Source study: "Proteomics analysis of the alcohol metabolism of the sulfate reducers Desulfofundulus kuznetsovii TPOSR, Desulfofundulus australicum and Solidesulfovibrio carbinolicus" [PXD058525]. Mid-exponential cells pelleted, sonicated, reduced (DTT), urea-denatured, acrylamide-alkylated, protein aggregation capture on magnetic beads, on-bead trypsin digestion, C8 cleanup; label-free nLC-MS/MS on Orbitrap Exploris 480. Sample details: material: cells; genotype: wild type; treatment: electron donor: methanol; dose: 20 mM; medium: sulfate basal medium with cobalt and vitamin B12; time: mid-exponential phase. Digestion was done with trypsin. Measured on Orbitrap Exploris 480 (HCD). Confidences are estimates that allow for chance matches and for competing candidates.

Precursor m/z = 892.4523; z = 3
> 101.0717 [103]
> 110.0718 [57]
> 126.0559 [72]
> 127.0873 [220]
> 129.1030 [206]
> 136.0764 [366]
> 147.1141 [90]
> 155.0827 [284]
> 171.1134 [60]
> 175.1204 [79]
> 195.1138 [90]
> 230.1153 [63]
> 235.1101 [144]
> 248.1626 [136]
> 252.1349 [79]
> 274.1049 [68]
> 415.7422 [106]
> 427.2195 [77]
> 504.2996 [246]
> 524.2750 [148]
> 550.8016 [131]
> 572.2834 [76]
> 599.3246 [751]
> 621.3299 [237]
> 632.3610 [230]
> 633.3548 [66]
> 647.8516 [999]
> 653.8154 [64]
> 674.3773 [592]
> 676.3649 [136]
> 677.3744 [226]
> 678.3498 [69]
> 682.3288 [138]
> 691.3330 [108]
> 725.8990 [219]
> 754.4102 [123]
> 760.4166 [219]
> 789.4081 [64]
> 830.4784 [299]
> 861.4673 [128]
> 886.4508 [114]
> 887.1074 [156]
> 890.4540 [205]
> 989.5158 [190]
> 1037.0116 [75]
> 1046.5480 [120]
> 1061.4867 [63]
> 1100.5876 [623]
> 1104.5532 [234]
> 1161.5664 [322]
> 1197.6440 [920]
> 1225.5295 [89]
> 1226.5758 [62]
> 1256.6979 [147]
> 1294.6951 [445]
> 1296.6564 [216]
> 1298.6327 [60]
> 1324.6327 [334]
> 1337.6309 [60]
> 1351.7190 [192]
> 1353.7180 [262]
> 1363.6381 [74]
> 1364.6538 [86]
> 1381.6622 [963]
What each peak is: 147.1141 -> y1 +K | 248.1626 -> y2 +T | 674.3773 -> y6 | 789.4081 -> y7 +D | 890.4540 -> y8 +T | 1100.5876 -> y10 +PI | 550.8016 -> y10^2 | 1197.6440 -> y11 +P | 599.3246 -> y11^2 | 1294.6951 -> y12 +P | 647.8516 -> y12^2 | 1351.7190 -> y13 +G | 676.3649 -> y13^2 | 504.2996 -> b4 | 632.3610 -> b5 +Q | 760.4166 -> b6 +Q | 861.4673 -> b7 +T | 989.5158 -> b8 +Q | 1104.5532 -> b9 +D | 1161.5664 -> b10 +G | 1324.6327 -> b11 +Y | 1381.6622 -> b12 +G | 691.3330 -> b12^2 | 129.1030 -> y1-H2O | 572.2834 -> b10-H2O^2 | 653.8154 -> b11-H2O^2 | 1363.6381 -> b12-H2O | 1364.6538 -> b12-NH3 | 682.3288 -> b12-H2O^2 | 886.4508 -> parent-H2O^3 | 127.0873 -> int(GP-CO) | 155.0827 -> int(GP) | 195.1138 -> int(PP) | 230.1153 -> int(QT) | 235.1101 -> int(YA) | 252.1349 -> int(GPP) | 427.2195 -> int(PITD) | 524.2750 -> int(PPITD) | 621.3299 -> int(PPPITD) | 101.0717 -> immonium Q | 136.0764 -> immonium Y
Proposed sequence: RYAIQQTQDGYGPPPITDPSLETK - 99%
Chemical formula: C118H183N31O40
Precursor error: +4.2 ppm
Bonds covered: 16 of 23
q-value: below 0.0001
Protein match: TolC family protein (C3Y92_18560, A0A4V0YRA6)
Protein positions: 41-64